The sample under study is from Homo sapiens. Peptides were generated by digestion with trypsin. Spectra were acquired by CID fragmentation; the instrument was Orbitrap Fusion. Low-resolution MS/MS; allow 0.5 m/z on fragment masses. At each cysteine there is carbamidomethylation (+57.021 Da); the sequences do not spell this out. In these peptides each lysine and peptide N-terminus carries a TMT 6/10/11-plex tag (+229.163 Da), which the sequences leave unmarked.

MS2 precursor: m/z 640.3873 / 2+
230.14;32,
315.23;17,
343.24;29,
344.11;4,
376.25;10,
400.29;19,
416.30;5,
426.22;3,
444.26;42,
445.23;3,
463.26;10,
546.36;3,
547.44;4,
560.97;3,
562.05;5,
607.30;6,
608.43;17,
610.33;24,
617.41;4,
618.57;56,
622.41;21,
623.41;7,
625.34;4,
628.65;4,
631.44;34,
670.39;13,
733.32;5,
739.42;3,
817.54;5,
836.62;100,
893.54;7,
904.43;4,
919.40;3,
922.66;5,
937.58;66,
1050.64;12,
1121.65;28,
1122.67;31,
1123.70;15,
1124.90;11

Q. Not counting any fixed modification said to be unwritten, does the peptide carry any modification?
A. Modifications to report: none.

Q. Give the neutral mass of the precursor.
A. 1278.760 Da; that is (m/z − 1.00728) times 2.

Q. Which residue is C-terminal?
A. The residue is lysine (K).

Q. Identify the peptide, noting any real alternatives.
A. ITPEFSK (high)

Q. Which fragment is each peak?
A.
376.25 y1
463.26 y2
610.33 y3
739.42 y4
836.62 y5
937.58 y6
343.24 b1
444.26 b2
670.39 b4
817.54 b5
904.43 b6
919.40 y6-H2O
426.22 b2-H2O
315.23 a1
416.30 a2
631.44 p-H2O^2